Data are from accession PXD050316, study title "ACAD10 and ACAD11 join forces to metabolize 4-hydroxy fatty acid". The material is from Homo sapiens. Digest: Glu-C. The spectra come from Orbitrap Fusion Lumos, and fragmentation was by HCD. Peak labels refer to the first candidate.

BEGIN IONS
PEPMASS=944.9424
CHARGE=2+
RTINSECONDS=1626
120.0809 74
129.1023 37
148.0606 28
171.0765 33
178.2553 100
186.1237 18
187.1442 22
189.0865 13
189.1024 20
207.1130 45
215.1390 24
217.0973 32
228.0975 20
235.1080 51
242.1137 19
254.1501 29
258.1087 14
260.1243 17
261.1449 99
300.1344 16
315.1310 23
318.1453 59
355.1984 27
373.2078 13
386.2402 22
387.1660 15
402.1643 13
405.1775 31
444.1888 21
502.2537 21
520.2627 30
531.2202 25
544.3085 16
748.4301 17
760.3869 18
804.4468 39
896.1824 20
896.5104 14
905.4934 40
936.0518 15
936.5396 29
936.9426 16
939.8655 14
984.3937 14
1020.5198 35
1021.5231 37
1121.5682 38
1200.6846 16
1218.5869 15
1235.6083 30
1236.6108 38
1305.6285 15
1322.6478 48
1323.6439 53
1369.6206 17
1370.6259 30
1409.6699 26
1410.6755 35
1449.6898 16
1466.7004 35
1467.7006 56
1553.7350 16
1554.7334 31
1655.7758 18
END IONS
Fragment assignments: {"y1+": 148.0606, "y2+": 261.1449, "y5+": 520.2627, "y8+": 804.4468, "y9+": 905.4934, "y10+": 1020.5198, "y11+": 1121.5682, "y12+": 1235.6083, "y13+": 1322.6478, "y14+": 1409.6699, "y15+": 1466.7004, "y16+": 1553.7350, "b2+": 235.1080, "b10+": 984.3937, "b14+": 1369.6206, "y5-H2O+": 502.2537, "y12-NH3+": 1218.5869, "y13-NH3+": 1305.6285, "b2-H2O+": 217.0973, "b3-H2O+": 318.1453, "b4-H2O+": 405.1775, "a2+": 207.1130, "internal ST-H2O": 171.0765, "internal GK": 186.1237, "internal TL-CO": 187.1442, "internal ST": 189.0865, "internal TL": 215.1390, "internal TGT-H2O": 242.1137, "internal TGT": 260.1243, "internal TGTL": 373.2078, "internal TGKV": 386.2402, "F immonium": 120.0809, "y10+ 13C": 1021.5231, "y12+ 13C": 1236.6108, "y13+ 13C": 1323.6439, "y14+ 13C": 1410.6755, "y15+ 13C": 1467.7006}
Leading candidate: FSTSGSSNTDTGKVTGTLE
Assignment confidence: high
Also possible: none
Modifications: none | Monoisotopic mass: 1887.8698 Da | Error: +0.2 ppm | Matched intensity: 66% | Source protein: Non-selective voltage-gated ion channel VDAC2 (VDAC2, P45880)